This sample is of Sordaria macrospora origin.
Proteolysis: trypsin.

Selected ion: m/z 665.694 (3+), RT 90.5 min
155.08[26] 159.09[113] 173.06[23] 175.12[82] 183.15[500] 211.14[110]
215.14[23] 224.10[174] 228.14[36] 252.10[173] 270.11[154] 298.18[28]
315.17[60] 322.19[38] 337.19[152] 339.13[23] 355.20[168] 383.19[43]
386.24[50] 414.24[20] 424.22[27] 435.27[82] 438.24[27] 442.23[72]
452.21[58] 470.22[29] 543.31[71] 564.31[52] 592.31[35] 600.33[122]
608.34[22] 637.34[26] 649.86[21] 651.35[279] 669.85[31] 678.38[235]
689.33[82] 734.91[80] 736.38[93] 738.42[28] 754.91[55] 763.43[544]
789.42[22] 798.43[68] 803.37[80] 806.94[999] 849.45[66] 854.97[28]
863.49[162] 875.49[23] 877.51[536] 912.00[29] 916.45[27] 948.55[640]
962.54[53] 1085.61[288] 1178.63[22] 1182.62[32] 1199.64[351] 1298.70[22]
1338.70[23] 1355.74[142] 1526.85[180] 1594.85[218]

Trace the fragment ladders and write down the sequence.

With a charge of 3+, the precursor at m/z 665.694 amounts to 1994.060 Da as a neutral molecule.

y series, C-terminal end first, starting from the mass of water plus a proton (19.018):
y1 175.12: +156.10 = R
y2 322.19: +147.07 = F
y3 435.27: +113.08 = L/I
y4 564.31: +129.04 = E
y5 651.35: +87.04 = S
y7 877.51: +226.16 = a gap consistent with L/I + L/I
y8 948.55: +71.04 = A
y9 1085.61: +137.06 = H
y10 1199.64: +114.03 = N
y 1355.74: +156.10 = a gap consistent with R, or G + V
From the end of the y ladder to the whole peptide (MH+): 639.33 = unidentified residues

From a start of one proton (1.007), the b ions read from the N-terminal end:
b2 173.06: +172.05 = a gap consistent with D + G
b3 270.11: +97.05 = P
b4 383.19: +113.08 = L/I
b5 470.22: +87.03 = S

Given the precursor mass, the b ion at 470.22 and the y ion at 1355.74 break bonds that are 170.11 apart: a gap consistent with A + V, or G + L/I

From these steps alone: [gap 172.05]PLS[gap 170.11][gap 156.10]NHA[gap 226.16]SELFR. Mass does not tell L from I, so L stands for either.

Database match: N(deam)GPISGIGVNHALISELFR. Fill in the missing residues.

The gap of 172.05 is N(deam)G, calculated 172.048.
The gap of 170.11 is GI, calculated 170.106.
The gap of 156.10 is GV, calculated 156.090.
The gap of 226.16 is LI, calculated 226.168.
The whole peptide comes to 1994.059 Da, against 1994.060 measured.

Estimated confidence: 95%
Peak assignments:
ion	m/z
int GP	155.08
b2	173.06
y1	175.12
int PI-CO	183.15
int PI	211.14
int GIG	228.14
b3-H2O	252.10
b3	270.11
int PIS	298.18
int SGIG	315.17
y2	322.19
a4	355.20
b4	383.19
y3	435.27
a5	442.23
b5-H2O	452.21
b5	470.22
y9 2+	543.31
y4	564.31
y10 2+	600.33
y17 3+	608.34
y11 2+	649.86
y5	651.35
y12-NH3 2+	669.85
y12 2+	678.38
y13 2+	734.91
y14-NH3 2+	754.91
y14 2+	763.43
y15-NH3 2+	798.43
y15 2+	806.94
y16-NH3 2+	854.97
y16 2+	863.49
y7	877.51
y17 2+	912.00
y8	948.55
y9	1085.61
y10-NH3	1182.62
y10	1199.64
y12-NH3	1338.70
y12	1355.74